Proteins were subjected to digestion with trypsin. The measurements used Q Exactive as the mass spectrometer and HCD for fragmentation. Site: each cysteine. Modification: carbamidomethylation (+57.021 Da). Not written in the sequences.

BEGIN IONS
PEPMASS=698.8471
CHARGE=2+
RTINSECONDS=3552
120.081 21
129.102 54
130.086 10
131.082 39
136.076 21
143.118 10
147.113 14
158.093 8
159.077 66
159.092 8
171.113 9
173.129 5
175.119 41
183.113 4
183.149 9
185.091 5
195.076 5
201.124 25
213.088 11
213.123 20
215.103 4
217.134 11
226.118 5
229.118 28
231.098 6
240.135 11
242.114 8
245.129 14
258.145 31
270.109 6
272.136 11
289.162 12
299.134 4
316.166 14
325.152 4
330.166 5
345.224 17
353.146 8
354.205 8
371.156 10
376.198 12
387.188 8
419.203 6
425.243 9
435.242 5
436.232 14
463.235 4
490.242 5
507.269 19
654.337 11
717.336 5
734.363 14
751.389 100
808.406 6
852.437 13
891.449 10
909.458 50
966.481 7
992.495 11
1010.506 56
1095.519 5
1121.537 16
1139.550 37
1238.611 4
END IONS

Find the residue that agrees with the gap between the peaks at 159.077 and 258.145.
The spacing of 99.068 matches valine (V), whose residue mass is 99.068.

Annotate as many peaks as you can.
y1 +R at 175.119, y2 +N at 289.162, y3 +F at 436.232, y4 +A at 507.269, y5 +F at 654.337, y6 +P at 751.389, y6 2+ at 376.198, y7 +T at 852.437, y8 +G at 909.458, y9 +T at 1010.506, y10 +E at 1139.550, y11 +V at 1238.611, b2 +SA at 159.077, b3 +V at 258.145, b4 +E at 387.188, y1-NH3 at 158.093, y2-NH3 at 272.136, y3-NH3 at 419.203, y4-NH3 at 490.242, y6-NH3 at 734.363, y8-H2O at 891.449, y9-H2O at 992.495, y10-H2O at 1121.537, b3-H2O at 240.135, a2 at 131.082, internal-AV-CO at 143.118, internal-AV at 171.113, internal-VE-CO at 201.124, internal-ET-H2O at 213.088, internal-PF-CO at 217.134, internal-VE at 229.118, internal-ET at 231.098, internal-PF at 245.129, internal-PFA at 316.166, internal-VET at 330.166, internal-PFAF at 463.235, F immonium at 120.081

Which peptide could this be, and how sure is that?
1. SAVETGTPFAFNR, firm, 99%

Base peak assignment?
m/z 751.389 = y6; the last 6 residues (PFAFNR), charge 1+.